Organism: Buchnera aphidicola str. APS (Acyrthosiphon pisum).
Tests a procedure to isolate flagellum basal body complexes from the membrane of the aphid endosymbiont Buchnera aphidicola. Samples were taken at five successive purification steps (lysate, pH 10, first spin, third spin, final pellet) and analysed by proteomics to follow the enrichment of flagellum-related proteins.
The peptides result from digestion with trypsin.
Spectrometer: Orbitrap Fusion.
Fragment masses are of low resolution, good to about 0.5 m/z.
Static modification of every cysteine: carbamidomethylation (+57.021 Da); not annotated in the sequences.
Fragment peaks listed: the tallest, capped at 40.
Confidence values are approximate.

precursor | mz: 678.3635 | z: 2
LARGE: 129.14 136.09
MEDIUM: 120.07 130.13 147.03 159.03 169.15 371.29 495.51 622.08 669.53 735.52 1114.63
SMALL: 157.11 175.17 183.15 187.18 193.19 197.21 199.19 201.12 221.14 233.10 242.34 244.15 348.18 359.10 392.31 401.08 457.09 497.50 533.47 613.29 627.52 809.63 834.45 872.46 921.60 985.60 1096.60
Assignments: 120.07 (imm. F), 129.14 (y1-H2O), 136.09 (imm. Y), 242.34 (b2), 244.15 (y2-NH3), 348.18 (y3), 371.29 (b3), 622.08 (y10 2+), 669.53 (parent-H2O 2+), 872.46 (y7), 985.60 (y8), 1096.60 (y9-H2O), 1114.63 (y9)
Sequence: LKELDVYFSNK
Probability correct: 0.99
Mods: none; Chemical formula: C63H98N14O19; Theoretical neutral mass: 1354.7133 Da; Share of listed intensity explained: 48%; Cleavages seen: 5 of 10; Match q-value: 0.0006; From protein: Bifunctional aspartokinase/homoserine dehydrogenase (thrA, P57290); Measured neutral mass: 1354.712 Da